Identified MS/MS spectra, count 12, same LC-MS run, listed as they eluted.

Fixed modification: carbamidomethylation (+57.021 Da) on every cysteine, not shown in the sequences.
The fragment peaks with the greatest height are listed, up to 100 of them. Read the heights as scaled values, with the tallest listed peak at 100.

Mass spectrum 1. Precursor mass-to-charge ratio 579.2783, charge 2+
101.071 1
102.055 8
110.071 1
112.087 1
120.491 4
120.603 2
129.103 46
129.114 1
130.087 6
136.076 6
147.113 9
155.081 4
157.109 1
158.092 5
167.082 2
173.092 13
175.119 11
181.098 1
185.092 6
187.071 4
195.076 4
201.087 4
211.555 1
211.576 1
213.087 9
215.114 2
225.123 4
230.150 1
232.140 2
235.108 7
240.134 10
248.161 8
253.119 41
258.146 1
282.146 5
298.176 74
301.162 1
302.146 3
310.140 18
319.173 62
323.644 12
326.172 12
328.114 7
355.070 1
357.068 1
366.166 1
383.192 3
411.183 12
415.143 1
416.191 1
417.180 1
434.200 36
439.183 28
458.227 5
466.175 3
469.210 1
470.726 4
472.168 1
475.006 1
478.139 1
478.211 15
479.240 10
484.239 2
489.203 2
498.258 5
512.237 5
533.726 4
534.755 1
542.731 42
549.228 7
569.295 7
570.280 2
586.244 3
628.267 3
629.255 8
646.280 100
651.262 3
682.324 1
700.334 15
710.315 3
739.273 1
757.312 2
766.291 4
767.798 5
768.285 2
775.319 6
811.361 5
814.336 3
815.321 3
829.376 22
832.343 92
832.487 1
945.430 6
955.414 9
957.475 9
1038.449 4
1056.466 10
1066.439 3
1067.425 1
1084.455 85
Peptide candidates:
1) AEKEMASYTK (probable, 90%)
Peak annotations:
102.06 imm(E)
129.10 y1-H2O
130.09 y1-NH3
136.08 imm(Y)
147.11 y1
173.09 a2
201.09 b2
230.15 y2-H2O
248.16 y2
458.23 b4
470.73 y8-NH3++
479.24 y8++
498.26 y4
534.76 y9-H2O++
569.30 y5
570.28 parent-H2O++
682.32 y6-H2O
700.33 y6
811.36 y7-H2O
829.38 y7
957.48 y8

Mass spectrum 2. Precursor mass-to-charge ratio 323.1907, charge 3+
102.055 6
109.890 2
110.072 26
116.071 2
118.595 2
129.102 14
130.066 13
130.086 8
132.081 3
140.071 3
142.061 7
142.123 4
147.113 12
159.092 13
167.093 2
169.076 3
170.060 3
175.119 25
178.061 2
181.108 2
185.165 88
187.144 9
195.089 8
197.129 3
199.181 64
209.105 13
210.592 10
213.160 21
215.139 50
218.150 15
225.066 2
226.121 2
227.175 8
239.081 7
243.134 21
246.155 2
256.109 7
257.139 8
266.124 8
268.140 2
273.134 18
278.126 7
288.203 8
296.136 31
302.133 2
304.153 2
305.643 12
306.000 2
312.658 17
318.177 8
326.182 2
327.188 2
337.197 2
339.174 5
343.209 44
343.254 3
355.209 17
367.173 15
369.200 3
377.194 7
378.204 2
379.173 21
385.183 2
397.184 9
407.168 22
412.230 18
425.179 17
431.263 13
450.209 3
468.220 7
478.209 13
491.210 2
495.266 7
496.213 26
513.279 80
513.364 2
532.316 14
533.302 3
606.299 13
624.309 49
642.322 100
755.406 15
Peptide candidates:
1) VLIETGHAK (confident, 99%)
Peak annotations:
102.06 imm(E)
110.07 imm(H)
129.10 y1-H2O
130.09 y1-NH3
147.11 y1
167.09 int GH-CO
181.11 int HA-CO
185.17 a2
195.09 int GH
199.18 int LI-CO
209.11 int HA
213.16 b2
215.14 int IE-CO
218.15 y2
227.18 int LI
243.13 int IE
257.14 y5++
266.12 int GHA
278.13 int TGH-H2O
296.14 int TGH
312.66 y6-H2O++
337.20 y3-H2O
355.21 y3
367.17 int TGHA
369.20 y7-H2O++
378.20 y7++
412.23 y4
425.18 int ETGH
495.27 y5-H2O
513.28 y5
624.31 y6-H2O
642.32 y6
755.41 y7

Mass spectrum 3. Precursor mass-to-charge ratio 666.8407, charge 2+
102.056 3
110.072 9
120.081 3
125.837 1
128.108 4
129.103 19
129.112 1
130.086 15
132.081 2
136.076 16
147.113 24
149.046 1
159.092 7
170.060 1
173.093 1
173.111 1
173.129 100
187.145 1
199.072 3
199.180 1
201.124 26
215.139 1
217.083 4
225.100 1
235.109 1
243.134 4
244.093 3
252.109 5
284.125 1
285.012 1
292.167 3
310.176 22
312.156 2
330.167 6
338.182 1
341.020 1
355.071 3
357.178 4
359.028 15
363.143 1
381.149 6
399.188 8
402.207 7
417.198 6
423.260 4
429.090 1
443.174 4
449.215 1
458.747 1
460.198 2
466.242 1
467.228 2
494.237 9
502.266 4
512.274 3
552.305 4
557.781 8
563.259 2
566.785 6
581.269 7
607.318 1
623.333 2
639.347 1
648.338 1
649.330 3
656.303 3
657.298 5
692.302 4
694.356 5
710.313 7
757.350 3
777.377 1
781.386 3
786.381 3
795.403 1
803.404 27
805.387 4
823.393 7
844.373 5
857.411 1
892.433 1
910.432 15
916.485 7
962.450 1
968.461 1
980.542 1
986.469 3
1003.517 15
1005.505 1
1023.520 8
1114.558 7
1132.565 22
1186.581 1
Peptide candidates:
1) SIESIHNEIYK (confident, 99%)
Peak annotations:
102.06 imm(E)
110.07 imm(H)
129.10 y1-H2O
130.09 y1-NH3
136.08 imm(Y)
147.11 y1
173.13 a2
199.07 int ES-H2O
201.12 b2
215.14 int IE-CO
217.08 int ES
243.13 int IE
244.09 int NE
252.11 int HN
292.17 y2-H2O
310.18 y2
312.16 b3-H2O
330.17 b3
338.18 int SIH
357.18 int NEI
363.14 int HNE-H2O
381.15 int HNE
399.19 b4-H2O
402.21 y6++
417.20 b4
423.26 y3
458.75 y7++
467.23 int ESIH
494.24 int IHNE
502.27 y8++
512.27 b5-H2O
552.31 y4
557.78 y9-H2O++
566.79 y9++
623.33 y10++
648.34 y5-H2O
649.33 b6-H2O
781.39 b7
786.38 y6-NH3
803.40 y6
910.43 b8
916.49 y7
1003.52 y8
1005.51 b9-H2O
1023.52 b9
1114.56 y9-H2O
1132.57 y9
1186.58 b10

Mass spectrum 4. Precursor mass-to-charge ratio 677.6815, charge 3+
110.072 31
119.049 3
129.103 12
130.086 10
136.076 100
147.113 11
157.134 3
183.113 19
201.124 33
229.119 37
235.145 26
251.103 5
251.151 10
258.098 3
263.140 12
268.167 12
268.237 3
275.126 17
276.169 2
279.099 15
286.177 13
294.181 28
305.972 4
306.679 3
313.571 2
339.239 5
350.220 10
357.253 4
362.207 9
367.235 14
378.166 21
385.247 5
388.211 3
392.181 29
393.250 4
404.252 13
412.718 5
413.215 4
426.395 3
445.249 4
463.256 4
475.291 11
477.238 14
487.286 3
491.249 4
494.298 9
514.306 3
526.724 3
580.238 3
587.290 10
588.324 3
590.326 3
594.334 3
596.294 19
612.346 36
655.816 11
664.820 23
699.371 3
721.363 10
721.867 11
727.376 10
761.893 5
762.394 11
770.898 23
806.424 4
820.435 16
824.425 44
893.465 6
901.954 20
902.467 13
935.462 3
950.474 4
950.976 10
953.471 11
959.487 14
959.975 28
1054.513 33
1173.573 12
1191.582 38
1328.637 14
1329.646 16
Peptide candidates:
1) IDYVVIHHTEPDHAGSLK (confident, 99%)
Peak annotations:
110.07 imm(H)
129.10 y1-H2O
130.09 y1-NH3
136.08 imm(Y)
147.11 y1
201.12 a2
229.12 b2
235.15 int YV-CO
251.10 int DY-CO
251.15 int IH
263.14 int YV
275.13 int HH
279.10 int DY
306.68 y6++
350.22 int VIH
362.21 int YVV
378.17 int DYV
388.21 int IHH
392.18 b3
404.25 y4
412.72 y8++
463.26 a4
475.29 y5
477.24 y9++
491.25 b4
587.29 y11-H2O++
590.33 b5
594.33 y6-H2O
596.29 y11++
612.35 y6
655.82 y12-H2O++
664.82 y12++
721.36 y13++
721.87 y13++ iso1
727.38 y7
761.89 y14-H2O++
762.39 y14-NH3++
770.90 y14++
806.42 y8-H2O
820.44 y15++
824.43 y8
893.47 y16-NH3++
901.95 y16++
935.46 y9-H2O
950.47 y17-H2O++
950.98 y17-NH3++
953.47 y9
959.49 y17++
1054.51 y10
1173.57 y11-H2O
1191.58 y11
1328.64 y12
1329.65 y12 iso1

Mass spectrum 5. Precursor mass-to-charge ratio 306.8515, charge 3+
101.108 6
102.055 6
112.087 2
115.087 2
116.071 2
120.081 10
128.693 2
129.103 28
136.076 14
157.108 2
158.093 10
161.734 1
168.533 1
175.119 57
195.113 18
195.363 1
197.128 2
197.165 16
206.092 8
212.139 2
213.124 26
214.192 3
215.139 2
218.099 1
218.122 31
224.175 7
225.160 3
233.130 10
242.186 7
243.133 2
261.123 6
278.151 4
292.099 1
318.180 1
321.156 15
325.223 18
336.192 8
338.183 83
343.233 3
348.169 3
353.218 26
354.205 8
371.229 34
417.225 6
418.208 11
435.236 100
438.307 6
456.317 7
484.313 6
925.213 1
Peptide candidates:
1) KIELPYR (confident, 99%)
Peak annotations:
101.11 a1
102.06 imm(E)
112.09 imm(R-NH3)
136.08 imm(Y)
157.11 y1-H2O
158.09 y1-NH3
175.12 y1
214.19 a2
215.14 int IE-CO
218.12 y3++
224.18 b2-H2O
225.16 b2-NH3
233.13 int PY-CO
242.19 b2
243.13 int IE
261.12 int PY
321.16 y2-NH3
338.18 y2
343.23 a3
353.22 b3-H2O
354.21 b3-NH3
371.23 b3
417.23 y3-H2O
418.21 y3-NH3
435.24 y3
456.32 a4
484.31 b4

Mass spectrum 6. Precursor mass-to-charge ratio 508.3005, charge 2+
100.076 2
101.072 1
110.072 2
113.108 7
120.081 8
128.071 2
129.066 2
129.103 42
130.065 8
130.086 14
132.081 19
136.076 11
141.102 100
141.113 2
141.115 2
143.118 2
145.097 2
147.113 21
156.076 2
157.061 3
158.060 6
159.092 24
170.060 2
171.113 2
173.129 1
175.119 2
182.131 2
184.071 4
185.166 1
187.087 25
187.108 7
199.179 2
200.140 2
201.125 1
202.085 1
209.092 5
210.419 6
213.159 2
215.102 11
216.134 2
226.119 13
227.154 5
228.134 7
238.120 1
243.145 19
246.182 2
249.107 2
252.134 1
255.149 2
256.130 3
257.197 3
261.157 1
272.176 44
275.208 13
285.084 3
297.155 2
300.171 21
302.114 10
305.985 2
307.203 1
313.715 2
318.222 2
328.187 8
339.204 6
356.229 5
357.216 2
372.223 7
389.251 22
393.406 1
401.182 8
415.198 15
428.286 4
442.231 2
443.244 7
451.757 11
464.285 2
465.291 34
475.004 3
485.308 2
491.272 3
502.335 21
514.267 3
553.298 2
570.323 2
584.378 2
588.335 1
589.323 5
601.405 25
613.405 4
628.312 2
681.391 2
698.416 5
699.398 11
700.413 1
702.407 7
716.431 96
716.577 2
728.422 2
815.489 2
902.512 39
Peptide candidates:
1) LWDVLNKK (confident, 99%)
Peak annotations:
129.10 y1-H2O
130.09 y1-NH3
147.11 y1
159.09 imm(W)
185.17 int VL-CO
187.11 int DV-CO
200.14 int LN-CO
213.16 int VL
215.10 int DV
228.13 int LN
243.15 int NK
257.20 y2-H2O
272.18 a2
275.21 y2
300.17 b2
302.11 int WD
328.19 int DVL
356.23 int LNK
372.22 y3-NH3
389.25 y3
401.18 int WDV
415.20 b3
442.23 int DVLN
443.24 y7-NH3++
451.76 y7++
485.31 y4-NH3
502.34 y4
514.27 b4
584.38 y5-NH3
601.41 y5
698.42 y6-H2O
699.40 y6-NH3
716.43 y6
902.51 y7

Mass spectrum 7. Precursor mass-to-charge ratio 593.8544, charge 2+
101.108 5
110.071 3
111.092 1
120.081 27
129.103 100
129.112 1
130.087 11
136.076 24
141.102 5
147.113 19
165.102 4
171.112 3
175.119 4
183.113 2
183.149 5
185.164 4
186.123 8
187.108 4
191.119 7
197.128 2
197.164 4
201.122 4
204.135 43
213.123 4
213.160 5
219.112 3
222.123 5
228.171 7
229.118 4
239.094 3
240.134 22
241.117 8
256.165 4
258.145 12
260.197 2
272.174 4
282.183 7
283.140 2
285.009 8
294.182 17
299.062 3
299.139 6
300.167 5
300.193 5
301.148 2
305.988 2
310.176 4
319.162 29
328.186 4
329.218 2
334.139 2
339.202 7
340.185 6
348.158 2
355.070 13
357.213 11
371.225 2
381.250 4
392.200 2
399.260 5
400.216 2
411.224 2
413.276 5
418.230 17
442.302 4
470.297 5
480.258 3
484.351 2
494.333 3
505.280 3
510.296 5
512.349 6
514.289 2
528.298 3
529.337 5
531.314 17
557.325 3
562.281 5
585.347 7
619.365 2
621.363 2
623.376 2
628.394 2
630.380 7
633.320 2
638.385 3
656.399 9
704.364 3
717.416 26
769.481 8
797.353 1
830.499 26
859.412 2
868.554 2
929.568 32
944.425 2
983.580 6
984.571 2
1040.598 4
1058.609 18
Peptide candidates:
1) KEVLSVLVDGK (confident, 99%)
Peak annotations:
101.11 a1
129.10 y1-H2O
130.09 y1-NH3
147.11 y1
183.11 int LS-H2O
185.16 int VL-CO
186.12 y2-H2O
187.11 y2-NH3
201.12 int LS
204.14 y2
213.16 int VL
229.12 int EV
240.13 b2-H2O
241.12 b2-NH3
258.15 b2
282.18 int VLS-H2O
300.19 int VLS
301.15 y3-H2O
319.16 y3
328.19 int LVD
329.22 a3
339.20 b3-H2O
340.19 b3-NH3
357.21 b3
399.26 int VLSV
400.22 y4-H2O
413.28 int LSVL
418.23 y4
442.30 a4
470.30 b4
514.29 y5-NH3
529.34 a5
531.31 y5
557.33 b5
585.35 parent-NH3++
630.38 y6
638.39 b6-H2O
656.40 b6
717.42 y7
769.48 b7
830.50 y8
868.55 b8
929.57 y9
983.58 b9
1040.60 b10
1058.61 y10

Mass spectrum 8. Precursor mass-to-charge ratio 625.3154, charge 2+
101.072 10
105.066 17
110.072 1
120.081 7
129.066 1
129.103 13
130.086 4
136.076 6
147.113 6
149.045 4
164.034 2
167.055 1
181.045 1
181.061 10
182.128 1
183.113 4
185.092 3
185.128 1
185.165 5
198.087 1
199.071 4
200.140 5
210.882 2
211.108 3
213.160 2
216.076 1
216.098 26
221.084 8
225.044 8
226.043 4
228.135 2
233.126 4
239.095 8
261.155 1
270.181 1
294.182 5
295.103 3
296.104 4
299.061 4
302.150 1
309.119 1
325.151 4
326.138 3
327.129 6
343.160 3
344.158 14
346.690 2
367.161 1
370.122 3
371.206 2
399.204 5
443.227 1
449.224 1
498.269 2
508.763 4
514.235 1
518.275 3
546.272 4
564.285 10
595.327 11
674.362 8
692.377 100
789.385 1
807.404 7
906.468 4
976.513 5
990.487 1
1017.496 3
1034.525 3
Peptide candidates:
1) SQQVDPPGFFK (confident, 99%)
Peak annotations:
101.07 imm(Q)
120.08 imm(F)
129.10 y1-H2O
130.09 y1-NH3
147.11 y1
198.09 b2-H2O
199.07 b2-NH3
200.14 int QV-CO
216.10 b2
228.14 int QV
294.18 y2
302.15 int PGF
327.13 b3-NH3
343.16 int QVD
344.16 b3
346.69 y6++
367.16 int DPPG
399.20 int PPGF
443.23 b4
498.27 y4
508.76 y9-H2O++
546.27 int PPGFF
595.33 y5
692.38 y6
789.39 y7-H2O
807.40 y7
906.47 y8
1017.50 y9-NH3
1034.53 y9

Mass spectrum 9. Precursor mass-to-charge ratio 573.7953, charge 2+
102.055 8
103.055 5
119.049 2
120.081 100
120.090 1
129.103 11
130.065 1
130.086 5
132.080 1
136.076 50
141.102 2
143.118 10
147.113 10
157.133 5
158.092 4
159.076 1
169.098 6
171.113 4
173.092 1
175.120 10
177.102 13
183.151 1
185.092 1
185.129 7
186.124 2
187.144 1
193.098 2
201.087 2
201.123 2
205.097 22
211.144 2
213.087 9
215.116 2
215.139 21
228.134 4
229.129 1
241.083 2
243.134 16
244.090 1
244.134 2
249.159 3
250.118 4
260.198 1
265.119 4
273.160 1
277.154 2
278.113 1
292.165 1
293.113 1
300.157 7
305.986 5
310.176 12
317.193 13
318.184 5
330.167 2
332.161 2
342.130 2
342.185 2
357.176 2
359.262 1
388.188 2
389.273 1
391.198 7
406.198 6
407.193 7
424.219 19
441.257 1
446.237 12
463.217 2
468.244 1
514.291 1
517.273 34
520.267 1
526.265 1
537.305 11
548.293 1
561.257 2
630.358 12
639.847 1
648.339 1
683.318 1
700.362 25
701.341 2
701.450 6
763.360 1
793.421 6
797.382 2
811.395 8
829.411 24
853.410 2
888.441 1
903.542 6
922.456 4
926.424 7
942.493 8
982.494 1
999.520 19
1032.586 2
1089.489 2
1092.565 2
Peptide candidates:
1) FGLEYLNYK (confident, 99%)
Peak annotations:
102.06 imm(E)
120.08 imm(F)
129.10 y1-H2O
130.09 y1-NH3
136.08 imm(Y)
143.12 int GL-CO
147.11 y1
171.11 int GL
177.10 a2
205.10 b2
215.14 int LE-CO
228.13 int LN
243.13 int LE
249.16 int YL-CO
250.12 int NY-CO
265.12 int EY-CO
277.15 int YL
278.11 int NY
292.17 y2-H2O
293.11 int EY
300.16 int GLE
310.18 y2
318.18 b3
388.19 int LEY-H2O
391.20 int YLN
406.20 int LEY
407.19 y3-NH3
424.22 y3
463.22 int GLEY
537.31 y4
700.36 y5
811.40 y6-H2O
829.41 y6
942.49 y7
982.49 y8-NH3
999.52 y8

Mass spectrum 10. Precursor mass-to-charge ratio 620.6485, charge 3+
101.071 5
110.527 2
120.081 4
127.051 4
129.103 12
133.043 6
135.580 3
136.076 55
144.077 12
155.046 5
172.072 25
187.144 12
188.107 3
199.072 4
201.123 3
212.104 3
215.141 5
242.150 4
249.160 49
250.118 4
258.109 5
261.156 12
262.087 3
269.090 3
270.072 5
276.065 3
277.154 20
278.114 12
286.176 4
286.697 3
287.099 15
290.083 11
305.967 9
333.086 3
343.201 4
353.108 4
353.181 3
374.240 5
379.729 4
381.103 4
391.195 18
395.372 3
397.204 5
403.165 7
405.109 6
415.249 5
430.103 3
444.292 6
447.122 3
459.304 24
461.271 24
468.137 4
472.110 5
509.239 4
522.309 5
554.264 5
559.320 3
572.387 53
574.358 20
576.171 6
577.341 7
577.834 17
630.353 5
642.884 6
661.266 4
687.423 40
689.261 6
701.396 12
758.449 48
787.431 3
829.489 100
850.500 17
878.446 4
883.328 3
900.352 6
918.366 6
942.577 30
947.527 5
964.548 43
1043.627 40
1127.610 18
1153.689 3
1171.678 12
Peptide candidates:
1) NGDCELQTIAADLGVRK (confident, 99%)
Peak annotations:
101.07 imm(Q)
129.10 y1-H2O
133.04 imm(C(cam))
144.08 a2
155.05 b2-NH3
172.07 b2
187.14 int TI-CO
215.14 int TI
242.15 int LQ
258.11 int AAD
262.09 int CE-CO
269.09 b3-H2O
270.07 b3-NH3
276.07 int DC
286.18 int TIA
286.70 y5++
287.10 b3
290.08 int CE
333.09 int GDC
379.73 y7++
403.17 int CEL
405.11 int DCE
415.25 y8++
430.10 b4-NH3
447.12 b4
459.30 y4
522.31 y10++
572.39 y5
576.17 b5
577.34 y11-H2O++
577.83 y11-NH3++
642.88 y12++
661.27 a6
687.42 y6
689.26 b6
758.45 y7
787.43 y14++
829.49 y8
900.35 b8-H2O
918.37 b8
942.58 y9
1043.63 y10
1171.68 y11

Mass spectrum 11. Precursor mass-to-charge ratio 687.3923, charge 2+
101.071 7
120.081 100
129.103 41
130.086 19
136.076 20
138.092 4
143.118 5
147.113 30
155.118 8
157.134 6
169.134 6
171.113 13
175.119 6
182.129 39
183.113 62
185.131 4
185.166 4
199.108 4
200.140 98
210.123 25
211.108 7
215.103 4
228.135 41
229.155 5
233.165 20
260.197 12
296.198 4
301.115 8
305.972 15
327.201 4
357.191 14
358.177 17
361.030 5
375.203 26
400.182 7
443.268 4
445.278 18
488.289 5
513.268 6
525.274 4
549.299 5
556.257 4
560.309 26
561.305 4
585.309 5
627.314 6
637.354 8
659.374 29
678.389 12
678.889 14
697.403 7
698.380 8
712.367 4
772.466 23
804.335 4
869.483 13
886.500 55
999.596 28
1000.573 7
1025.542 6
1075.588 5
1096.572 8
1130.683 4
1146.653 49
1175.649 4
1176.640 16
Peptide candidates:
1) QVFLNLVDNAIK (confident, 99%)
Peak annotations:
101.07 a1
120.08 imm(F)
129.10 y1-H2O
130.09 y1-NH3
147.11 y1
157.13 int AI-CO
185.13 int AI
200.14 a2
210.12 b2-H2O
211.11 b2-NH3
215.10 int VD
228.14 b2
260.20 y2
301.12 int DNA
327.20 int NLV
357.19 b3-H2O
358.18 b3-NH3
375.20 b3
400.18 int VDNA
445.28 y4
488.29 b4
560.31 y5
585.31 b5-NH3
659.37 y6
678.39 parent-H2O++
678.89 parent-NH3++
697.40 b6-H2O
698.38 b6-NH3
772.47 y7
869.48 y8-NH3
886.50 y8
999.60 y9
1025.54 b9-H2O
1096.57 b10-H2O
1146.65 y10

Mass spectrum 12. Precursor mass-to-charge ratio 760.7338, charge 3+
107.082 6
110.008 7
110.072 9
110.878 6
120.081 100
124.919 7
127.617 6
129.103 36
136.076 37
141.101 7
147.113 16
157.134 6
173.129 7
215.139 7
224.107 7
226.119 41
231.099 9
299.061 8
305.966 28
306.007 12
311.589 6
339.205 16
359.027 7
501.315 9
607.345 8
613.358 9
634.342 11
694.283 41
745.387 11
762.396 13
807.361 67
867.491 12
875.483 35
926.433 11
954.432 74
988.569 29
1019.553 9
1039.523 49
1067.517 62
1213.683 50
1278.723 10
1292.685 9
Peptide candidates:
1) RYDSGDIFLPQLIQSAETVK (probable, 90%)
Peak annotations:
120.08 imm(F)
129.10 y1-H2O
136.08 imm(Y)
147.11 y1
226.12 int PQ
231.10 int ET
339.21 int LPQ
607.35 y11++
634.34 y6
694.28 b6
762.40 y7
807.36 b7
875.48 y8
926.43 a8
954.43 b8
988.57 y9
1039.52 a9
1067.52 b9
1213.68 y11

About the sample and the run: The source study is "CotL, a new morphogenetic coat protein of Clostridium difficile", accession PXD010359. The sample was prepared from Clostridioides difficile 630. Recorded for this sample: strain: 630; material: spores; extract: total spore proteins, urea 8 M. Proteins were digested with trypsin. Tandem mass spectra were obtained on Q Exactive HF by means of HCD fragmentation.